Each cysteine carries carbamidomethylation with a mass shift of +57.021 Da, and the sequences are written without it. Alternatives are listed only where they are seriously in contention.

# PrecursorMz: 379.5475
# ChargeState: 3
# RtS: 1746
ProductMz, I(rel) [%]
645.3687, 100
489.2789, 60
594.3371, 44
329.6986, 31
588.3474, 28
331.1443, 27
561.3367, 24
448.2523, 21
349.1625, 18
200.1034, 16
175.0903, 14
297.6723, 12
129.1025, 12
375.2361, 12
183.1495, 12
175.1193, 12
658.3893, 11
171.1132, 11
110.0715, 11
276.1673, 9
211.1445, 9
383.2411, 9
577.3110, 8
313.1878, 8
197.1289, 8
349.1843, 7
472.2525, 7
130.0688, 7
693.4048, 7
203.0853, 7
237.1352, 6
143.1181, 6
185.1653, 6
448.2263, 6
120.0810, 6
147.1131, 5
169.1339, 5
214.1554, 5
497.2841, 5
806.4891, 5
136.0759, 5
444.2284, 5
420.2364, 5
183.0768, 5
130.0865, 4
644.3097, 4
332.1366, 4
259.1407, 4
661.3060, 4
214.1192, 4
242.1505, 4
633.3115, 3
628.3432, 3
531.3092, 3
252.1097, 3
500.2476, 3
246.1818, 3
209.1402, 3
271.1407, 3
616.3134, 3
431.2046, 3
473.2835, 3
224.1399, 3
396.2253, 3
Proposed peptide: MAQLVPNHVK 99%
Mods: none
Elemental formula: C50H85N15O13S
Calculated mass: 1135.6172 Da
Mass error: +3.0 ppm
Bonds covered: 8 of 9
Specificity: one end was not made by the enzyme
Peak annotations: 110.0715 [imm. H], 129.1025 [y1-H2O], 130.0865 [y1-NH3], 147.1131 [y1], 175.0903 [a2], 203.0853 [b2], 246.1818 [y2], 297.6723 [y5^2+], 313.1878 [int AQL], 331.1443 [b3], 349.1625 [int PNH], 383.2411 [y3], 444.2284 [b4], 497.2841 [y4], 577.3110 [y5-NH3], 594.3371 [y5], 693.4048 [y6], 806.4891 [y7]

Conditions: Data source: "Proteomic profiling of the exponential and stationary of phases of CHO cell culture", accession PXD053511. Sample species: Cricetulus griseus. Conditions of this sample: strain: CHO-K1GS (non-antibody producing); material: cell pellet; medium: CD FortiCHO with 4 mM L-glutamine; treatment: cycloheximide before harvest; dose: 100 µg/ml for 5 min; time: 96 h (exponential phase). The digesting enzyme was trypsin. Fragmentation was carried out by HCD, with Orbitrap Eclipse as the instrument.